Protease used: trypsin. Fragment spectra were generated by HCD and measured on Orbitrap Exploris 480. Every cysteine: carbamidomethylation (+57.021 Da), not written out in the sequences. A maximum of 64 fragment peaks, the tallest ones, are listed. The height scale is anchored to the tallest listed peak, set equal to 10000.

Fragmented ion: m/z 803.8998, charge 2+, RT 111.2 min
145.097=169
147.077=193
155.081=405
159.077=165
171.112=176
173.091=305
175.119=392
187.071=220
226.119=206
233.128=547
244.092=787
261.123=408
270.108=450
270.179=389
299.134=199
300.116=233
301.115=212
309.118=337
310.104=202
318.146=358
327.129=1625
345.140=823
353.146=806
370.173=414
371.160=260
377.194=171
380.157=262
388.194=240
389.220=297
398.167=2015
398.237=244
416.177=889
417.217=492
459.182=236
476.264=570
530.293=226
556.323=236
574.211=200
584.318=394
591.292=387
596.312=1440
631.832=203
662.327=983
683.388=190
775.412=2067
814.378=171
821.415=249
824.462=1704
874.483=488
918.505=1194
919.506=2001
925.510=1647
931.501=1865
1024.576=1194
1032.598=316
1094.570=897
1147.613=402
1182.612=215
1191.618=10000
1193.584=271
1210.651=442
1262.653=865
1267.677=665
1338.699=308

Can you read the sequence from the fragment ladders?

The uncharged mass of the precursor at m/z 803.8998 (2+) is 1605.785 Da.

Reading the y ions from the C-terminus, with water plus a proton (19.018) as the start:
y1 175.119: +156.101 = R
y3 377.194: +202.075 = a gap, perhaps A + M, or D + S
y4 476.264: +99.070 = V
y5 591.292: +115.028 = D
y6 662.327: +71.035 = A
y7 775.412: +113.085 = L/I
y8 874.483: +99.071 = V
y9 931.501: +57.018 = G
y10 1094.570: +163.069 = Y
y11 1191.618: +97.048 = P
y12 1262.653: +71.035 = A
Remainder from the last y ion to MH+: 344.14 = unidentified residues

b series, reading in from the N-terminus, initial value a proton (1.007):
b ion 244.092: +243.085 = a gap, perhaps D + Q, or E + N, or G + W
b ion 345.140: +101.048 = T
b ion 416.177: +71.037 = A

These steps get as far as [gap 243.085]TAPYGVLADV[gap 202.075]R, leaving the gaps open. Mass does not tell L from I, so L stands for either.

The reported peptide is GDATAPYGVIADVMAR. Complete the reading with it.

243.085 Da is GDA, whose residues add up to 243.086.
202.075 Da is MA, whose residues add up to 202.078.
Whole peptide: calculated 1605.782 Da, measured 1605.785.

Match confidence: very high, 99%
Labelled peaks:
- y1, 175.119
- y3, 377.194
- y4, 476.264
- y5, 591.292
- y6, 662.327
- y7, 775.412
- y8, 874.483
- y9, 931.501
- y10, 1094.570
- y11, 1191.618
- y11^2+, 596.312
- y12, 1262.653
- y12^2+, 631.832
- b3, 244.092
- b4, 345.140
- b5, 416.177
- b4-H2O, 327.129
- b5-H2O, 398.167
- b9-H2O, 814.378
- int(AT-CO), 145.097
- int(AT-H2O), 155.081
- int(DA-CO), 159.077
- int(AT), 173.091
- int(DA), 187.071
- int(PY-CO), 233.128
- int(PY), 261.123
- int(PYG), 318.146
- int(PYGVI), 530.293
Probably co-isolated: GLVAGWVTPPEVAVGR/2 at m/z 804.44, with b2 171.112, b3 270.179, b5 398.237, b6 584.318, b7 683.388, y8 824.462, y9 925.510, y10 1024.576, y11 1210.651, y12 1267.677